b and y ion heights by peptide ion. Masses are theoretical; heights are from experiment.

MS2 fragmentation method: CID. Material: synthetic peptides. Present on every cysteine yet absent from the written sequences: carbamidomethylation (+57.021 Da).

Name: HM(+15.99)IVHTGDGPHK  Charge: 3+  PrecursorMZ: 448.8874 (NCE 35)
147.113,17 <y1>
191.116,3 <y3^2>
219.627,3 <y4^2>
249.131,4 <b4^2>
277.140,7 <y5^2>
284.172,8 <y2>
285.102,12 <b2>
317.660,87 <b5^2>
356.175,32 <y7^2>
368.184,41 <b6^2>
381.224,11 <y3>
396.695,11 <b7^2>
398.186,1 <b3>
424.704,52 <y8^2>
438.246,87 <y4>
454.208,11 <b8^2>
482.719,5 <b9^2>
497.254,42 <b4>
531.245,33 <b10^2>
553.273,16 <y5>
599.775,100 <b11^2>
604.298,88 <y11^2>
610.294,69 <y6>
634.313,19 <b5>
711.342,43 <y7>
848.401,3 <y8>
907.409,6 <b8>
1061.483,2 <b10>

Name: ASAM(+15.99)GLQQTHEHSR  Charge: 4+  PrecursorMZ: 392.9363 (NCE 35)
131.579,4 <y2^2>
159.076,7 <b2>
175.119,2 <y1>
200.109,1 <y3^2>
222.442,1 <y5^3>
230.114,1 <b3>
256.125,1 <y6^3>
262.151,3 <y2>
264.630,1 <y4^2>
298.811,3 <y7^3>
333.159,4 <y5^2>
341.497,8 <y8^3>
377.149,59 <b4>
379.192,15 <y9^3>
399.210,1 <y3>
434.170,13 <b5>
436.531,4 <b12^3>
447.712,60 <y7^2>
465.542,15 <b13^3>
470.890,100 <y12^3>
499.900,34 <y13^3>
511.742,65 <y8^2>
521.243,1 <b10^2>
528.253,1 <y4>
547.254,8 <b6>
596.794,16 <y10^2>
654.294,1 <b12^2>
665.311,1 <y5>
670.312,3 <y11^2>
675.313,1 <b7>

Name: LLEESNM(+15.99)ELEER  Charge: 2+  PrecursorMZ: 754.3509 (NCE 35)
227.175,11 <b2>
304.162,37 <y2>
356.218,12 <b3>
411.687,1 <y6^2>
433.204,69 <y3>
468.708,3 <y7^2>
485.261,20 <b4>
512.224,9 <y8^2>
546.288,39 <y4>
572.293,9 <b5>
576.745,4 <y9^2>
641.267,78 <y10^2>
675.331,42 <y5>
686.336,9 <b6>
697.809,19 <y11^2>
822.366,24 <y6>
833.371,12 <b7>
936.409,40 <y7>
962.414,14 <b8>
1023.441,100 <y8>
1075.498,32 <b9>
1152.484,84 <y9>
1204.540,25 <b10>
1281.526,47 <y10>
1333.583,15 <b11>
1394.610,1 <y11>

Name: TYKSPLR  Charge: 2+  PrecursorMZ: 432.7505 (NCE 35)
175.119,6 <y1>
265.118,14 <b2>
288.203,1 <y2>
289.153,1 <b5^2>
300.695,37 <y5^2>
345.695,2 <b6^2>
385.256,27 <y3>
393.213,6 <b3>
472.288,95 <y4>
480.245,9 <b4>
577.298,1 <b5>
600.383,100 <y5>
690.382,4 <b6>
763.446,2 <y6>

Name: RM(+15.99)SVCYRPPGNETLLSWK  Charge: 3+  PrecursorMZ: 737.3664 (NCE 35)
267.158,1 <y4^2>
304.144,2 <b2>
325.641,2 <b5^2>
333.192,17 <y2>
374.224,1 <y6^2>
391.176,3 <b3>
407.173,1 <b6^2>
420.224,20 <y3>
485.223,12 <b7^2>
490.244,3 <b4>
495.766,2 <y8^2>
533.308,9 <y4>
582.276,1 <b9^2>
610.787,4 <b10^2>
621.330,23 <y11^2>
646.392,10 <y5>
650.275,12 <b5>
667.808,16 <b11^2>
699.380,13 <y12^2>
732.330,13 <b12^2>
747.440,6 <y6>
780.912,5 <y13^2>
782.853,23 <b13^2>
813.338,4 <b6>
839.395,32 <b14^2>
860.927,4 <y14^2>
876.483,3 <y7>
895.937,81 <b15^2>
910.462,14 <y15^2>
939.453,100 <b16^2>
953.978,11 <y16^2>
969.439,4 <b7>
990.525,1 <y8>
1032.493,69 <b17^2>
1066.492,1 <b8>
1144.600,3 <y10>
1163.545,2 <b9>
1220.566,1 <b10>
1241.652,16 <y11>
1334.609,1 <b11>
1564.699,1 <b13>

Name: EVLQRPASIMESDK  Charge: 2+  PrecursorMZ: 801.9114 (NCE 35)
229.118,1 <b2>
262.140,8 <y2>
342.202,2 <b3>
349.172,40 <y3>
405.189,2 <y7^2>
440.708,1 <y8^2>
441.246,2 <b8^2>
470.261,3 <b4>
478.214,19 <y4>
489.234,4 <y9^2>
497.788,4 <b9^2>
563.308,2 <b10^2>
567.285,4 <y10^2>
609.255,57 <y5>
626.362,48 <b5>
627.829,10 <b11^2>
631.314,13 <y11^2>
671.345,5 <b12^2>
687.856,55 <y12^2>
722.339,19 <y6>
723.415,5 <b6>
728.859,8 <b13^2>
737.390,80 <y13^2>
794.452,18 <b7>
809.371,10 <y7>
880.408,5 <y8>
881.484,22 <b8>
977.461,98 <y9>
994.568,59 <b9>
1125.609,66 <b10>
1133.562,20 <y10>
1254.651,100 <b11>
1261.620,7 <y11>
1341.683,34 <b12>
1374.705,8 <y12>
1456.710,89 <b13>
1473.773,2 <y13>

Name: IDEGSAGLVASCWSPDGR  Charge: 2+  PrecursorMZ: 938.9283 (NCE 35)
347.167,1 <y3>
358.161,1 <b3>
415.182,2 <b4>
444.220,42 <y4>
502.214,2 <b5>
518.219,1 <y9^2>
531.252,44 <y5>
567.753,1 <y10^2>
573.251,5 <b6>
624.296,1 <y11^2>
630.273,10 <b7>
717.331,24 <y6>
731.841,1 <y14^2>
743.357,21 <b8>
760.352,6 <y15^2>
824.873,31 <y16^2>
842.425,39 <b9>
877.362,38 <y7>
882.386,2 <y17^2>
913.463,32 <b10>
964.394,73 <y8>
1000.495,8 <b11>
1035.431,100 <y9>
1134.500,58 <y10>
1160.525,10 <b12>
1247.584,12 <y11>
1304.605,31 <y12>
1346.604,23 <b13>
1375.642,10 <y13>
1433.637,22 <b14>
1462.674,3 <y14>
1519.696,3 <y15>
1645.716,7 <b16>
1702.738,3 <b17>

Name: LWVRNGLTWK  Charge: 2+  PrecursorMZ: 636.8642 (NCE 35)
300.171,19 <b2>
333.192,36 <y2>
363.706,3 <b6^2>
399.239,3 <b3>
420.248,2 <b7^2>
434.240,33 <y3>
437.748,7 <y7^2>
470.772,5 <b8^2>
487.283,18 <y8^2>
547.324,9 <y4>
555.340,19 <b4>
563.811,4 <b9^2>
580.322,44 <y9^2>
604.345,68 <y5>
669.383,12 <b5>
718.388,11 <y6>
726.405,9 <b6>
839.489,63 <b7>
874.489,14 <y7>
940.536,100 <b8>
973.558,31 <y8>
1126.616,57 <b9>
1159.637,1 <y9>

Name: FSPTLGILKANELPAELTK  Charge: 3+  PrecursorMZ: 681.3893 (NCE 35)
235.108,6 <b2>
248.160,1 <y2>
329.692,6 <y6^2>
332.160,1 <b3>
361.245,1 <y3>
386.234,1 <y7^2>
433.208,2 <b4>
450.755,1 <y8^2>
479.292,1 <b9^2>
490.287,1 <y4>
507.777,1 <y9^2>
514.811,1 <b10^2>
543.295,1 <y10^2>
546.292,13 <b5>
561.324,2 <y5>
571.832,2 <b11^2>
603.314,1 <b6>
607.343,10 <y11^2>
636.353,9 <b12^2>
658.377,41 <y6>
663.885,16 <y12^2>
692.895,4 <b13^2>
716.398,4 <b7>
720.427,9 <y13^2>
741.422,1 <b14^2>
748.938,95 <y14^2>
771.461,9 <y7>
776.940,1 <b15^2>
805.480,20 <y15^2>
829.482,5 <b8>
841.462,1 <b16^2>
856.004,9 <y16^2>
900.504,4 <y8>
904.530,100 <y17^2>
948.046,6 <y18^2>
948.527,6 <b18^2>
957.577,1 <b9>
1014.547,2 <y9>
1028.614,1 <b10>
1085.584,2 <y10>
1142.657,1 <b11>
1271.699,1 <b12>
1384.783,1 <b13>

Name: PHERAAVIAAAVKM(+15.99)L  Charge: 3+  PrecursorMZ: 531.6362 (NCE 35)
204.120,1 <y3^2>
235.119,2 <b2>
253.654,1 <y4^2>
260.635,1 <b4^2>
279.137,9 <y2>
289.173,1 <y5^2>
296.154,1 <b5^2>
324.691,1 <y6^2>
331.672,5 <b6^2>
360.210,4 <y7^2>
364.162,1 <b3>
381.206,19 <b7^2>
407.232,12 <y3>
416.752,11 <y8^2>
437.748,41 <b8^2>
466.286,7 <y9^2>
473.267,100 <b9^2>
501.804,2 <y10^2>
506.301,27 <y4>
508.785,46 <b10^2>
520.263,3 <b4>
537.323,1 <y11^2>
544.304,50 <b11^2>
577.338,31 <y5>
591.300,1 <b5>
593.838,25 <b12^2>
615.374,2 <y12^2>
648.375,35 <y6>
657.886,31 <b13^2>
662.337,3 <b6>
679.895,10 <y13^2>
719.412,29 <y7>
731.403,39 <b14^2>
748.424,3 <y14^2>
761.405,16 <b7>
832.496,6 <y8>
874.489,9 <b8>
931.565,2 <y9>
945.526,3 <b9>
1002.602,1 <y10>
1016.564,1 <b10>
1073.639,1 <y11>
1087.601,1 <b11>
1186.669,2 <b12>
1314.764,1 <b13>

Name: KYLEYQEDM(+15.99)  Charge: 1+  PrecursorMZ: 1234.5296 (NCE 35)
405.250,1 <b3>
410.123,1 <y3>
534.292,7 <b4>
538.181,2 <y4>
697.356,15 <b5>
701.245,9 <y5>
825.414,18 <b6>
830.287,2 <y6>
943.371,5 <y7>
954.457,33 <b7>
1069.484,100 <b8>
1106.435,8 <y8>

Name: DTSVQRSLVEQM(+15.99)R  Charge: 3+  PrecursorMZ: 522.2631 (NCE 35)
161.581,1 <y2^2>
175.119,1 <y1>
217.082,7 <b2>
225.610,1 <y3^2>
290.131,3 <y4^2>
304.114,1 <b3>
322.154,3 <y2>
339.666,15 <y5^2>
344.175,1 <b6^2>
387.691,2 <b7^2>
396.208,1 <y6^2>
403.182,2 <b4>
444.233,37 <b8^2>
450.213,14 <y3>
493.767,31 <b9^2>
517.774,1 <y8^2>
531.241,1 <b5>
558.288,8 <b10^2>
579.255,31 <y4>
581.803,23 <y9^2>
622.318,4 <b11^2>
631.338,19 <y10^2>
674.854,100 <y11^2>
678.324,42 <y5>
687.342,2 <b6>
695.835,2 <b12^2>
725.378,1 <y12^2>
774.374,2 <b7>
791.408,1 <y6>
878.440,1 <y7>
887.458,8 <b8>
986.527,2 <b9>
1115.569,1 <b10>
1243.628,1 <b11>